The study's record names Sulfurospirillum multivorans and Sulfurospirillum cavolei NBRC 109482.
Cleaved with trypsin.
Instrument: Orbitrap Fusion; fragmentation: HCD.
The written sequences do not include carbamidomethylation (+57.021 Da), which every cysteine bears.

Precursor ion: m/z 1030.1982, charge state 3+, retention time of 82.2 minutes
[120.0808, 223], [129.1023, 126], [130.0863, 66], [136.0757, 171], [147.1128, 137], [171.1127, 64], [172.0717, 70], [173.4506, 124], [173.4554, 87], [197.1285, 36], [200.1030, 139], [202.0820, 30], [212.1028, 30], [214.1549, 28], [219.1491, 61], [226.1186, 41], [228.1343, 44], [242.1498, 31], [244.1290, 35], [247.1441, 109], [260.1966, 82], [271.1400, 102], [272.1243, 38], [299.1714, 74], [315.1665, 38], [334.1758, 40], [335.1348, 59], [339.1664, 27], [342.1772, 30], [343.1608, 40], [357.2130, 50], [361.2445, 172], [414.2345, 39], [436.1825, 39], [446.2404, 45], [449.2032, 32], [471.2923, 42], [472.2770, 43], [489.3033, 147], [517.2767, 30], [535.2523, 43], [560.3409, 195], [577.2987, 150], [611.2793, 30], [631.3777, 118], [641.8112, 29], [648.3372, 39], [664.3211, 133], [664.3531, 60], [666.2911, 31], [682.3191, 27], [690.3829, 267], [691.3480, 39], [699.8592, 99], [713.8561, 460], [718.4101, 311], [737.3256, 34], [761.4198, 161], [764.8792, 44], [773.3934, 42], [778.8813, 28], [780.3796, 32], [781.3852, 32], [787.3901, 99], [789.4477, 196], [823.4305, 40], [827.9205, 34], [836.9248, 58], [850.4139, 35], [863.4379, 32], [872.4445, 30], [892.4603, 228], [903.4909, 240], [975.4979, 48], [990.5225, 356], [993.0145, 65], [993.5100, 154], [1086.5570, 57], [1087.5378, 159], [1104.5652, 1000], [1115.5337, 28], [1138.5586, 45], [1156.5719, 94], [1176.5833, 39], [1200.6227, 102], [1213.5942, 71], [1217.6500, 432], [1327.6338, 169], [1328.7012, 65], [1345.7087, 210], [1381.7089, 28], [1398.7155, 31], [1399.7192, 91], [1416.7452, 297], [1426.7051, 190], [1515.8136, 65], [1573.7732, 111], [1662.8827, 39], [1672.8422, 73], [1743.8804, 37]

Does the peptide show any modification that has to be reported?
No, none.

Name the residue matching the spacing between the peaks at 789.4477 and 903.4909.
Delta = 114.0432; match: asparagine (N) (residue mass 114.0429).

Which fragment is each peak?
147.1128 y1+
260.1966 y2+
361.2445 y3+
489.3033 y4+
560.3409 y5+
631.3777 y6+
718.4101 y7+
789.4477 y8+
903.4909 y9+
990.5225 y10+
1104.5652 y11+
1217.6500 y12+
1345.7087 y13+
1416.7452 y14+
1515.8136 y15+
1662.8827 y16+
244.1290 b2+
357.2130 b3+
414.2345 b4+
577.2987 b5+
690.3829 b6+
761.4198 b7+
892.4603 b8+
993.5100 b9+
1156.5719 b10+
1213.5942 b11+
1327.6338 b12+
664.3211 b12++
1426.7051 b13+
713.8561 b13++
1573.7732 b14+
787.3901 b14++
1672.8422 b15+
836.9248 b15++
1743.8804 b16+
872.4445 b16++
993.0145 b18++
129.1023 y1-H2O+
130.0863 y1-NH3+
471.2923 y4-H2O+
472.2770 y4-NH3+
1086.5570 y11-H2O+
1087.5378 y11-NH3+
1200.6227 y12-NH3+
664.3531 y13-H2O++
1399.7192 y14-NH3+
823.4305 y16-NH3++
226.1186 b2-H2O+
975.4979 b9-H2O+
1138.5586 b10-H2O+
778.8813 b14-NH3++
827.9205 b15-H2O++
863.4379 b16-H2O++
1398.7155 a13+
171.1127 internal-LG
172.0717 internal-GN
200.1030 internal-AQ
202.0820 internal-NS
214.1549 internal-QI-CO
219.1491 internal-VF-CO
228.1343 internal-IN
242.1498 internal-QI
247.1441 internal-VF
271.1400 internal-GNV
299.1714 internal-VAQ
315.1665 internal-INS
334.1758 internal-LGY
335.1348 internal-YGN
436.1825 internal-TYGN
446.2404 internal-FVAQ
449.2032 internal-DLGY
120.0808 immonium F
136.0757 immonium Y

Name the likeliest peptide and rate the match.
KDLGYIAMTYGNVFVAQINSNASAAQTIK
Reliability: 0.99